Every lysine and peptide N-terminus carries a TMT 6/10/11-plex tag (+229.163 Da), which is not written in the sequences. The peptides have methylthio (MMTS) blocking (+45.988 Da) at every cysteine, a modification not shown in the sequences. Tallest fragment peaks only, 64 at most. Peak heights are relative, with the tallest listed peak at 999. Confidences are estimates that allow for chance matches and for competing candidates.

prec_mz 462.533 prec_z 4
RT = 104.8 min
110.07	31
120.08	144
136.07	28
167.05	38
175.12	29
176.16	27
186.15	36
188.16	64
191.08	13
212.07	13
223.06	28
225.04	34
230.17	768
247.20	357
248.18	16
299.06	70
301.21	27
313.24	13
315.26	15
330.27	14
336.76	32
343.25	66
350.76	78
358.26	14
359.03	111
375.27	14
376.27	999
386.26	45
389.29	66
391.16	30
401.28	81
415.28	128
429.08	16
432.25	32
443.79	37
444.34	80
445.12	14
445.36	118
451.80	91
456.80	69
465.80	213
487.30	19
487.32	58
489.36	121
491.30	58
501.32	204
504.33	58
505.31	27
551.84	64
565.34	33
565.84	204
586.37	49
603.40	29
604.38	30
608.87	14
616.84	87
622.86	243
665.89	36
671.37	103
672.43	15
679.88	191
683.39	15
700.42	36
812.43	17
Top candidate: LKETAENNLK [almost certain]
Modified residues: only the fixed ones
Molecular formula: C73[13C]12H146N17[15N]3O24
Share of listed intensity explained: 61%
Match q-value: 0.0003
Order not shown by the fragments: none
Marked peaks: cleaved tag = 230.17, a1 = 315.26, b1 = 343.25, b2^2 = 350.76, y1-H2O = 358.26, y1 = 376.27, b3^2 = 415.28, b4-H2O^2 = 456.80, b4^2 = 465.80, y2 = 489.36, b5^2 = 501.32, b6^2 = 565.84, y3-NH3 = 586.37, y3 = 603.40, b7^2 = 622.86, b8-NH3^2 = 671.37, b8^2 = 679.88, y4-NH3 = 700.42

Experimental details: The study's record names Mus musculus and Rattus norvegicus. Protein digestion was performed with trypsin. The mass spectrometer used for acquisition was Q Exactive HF.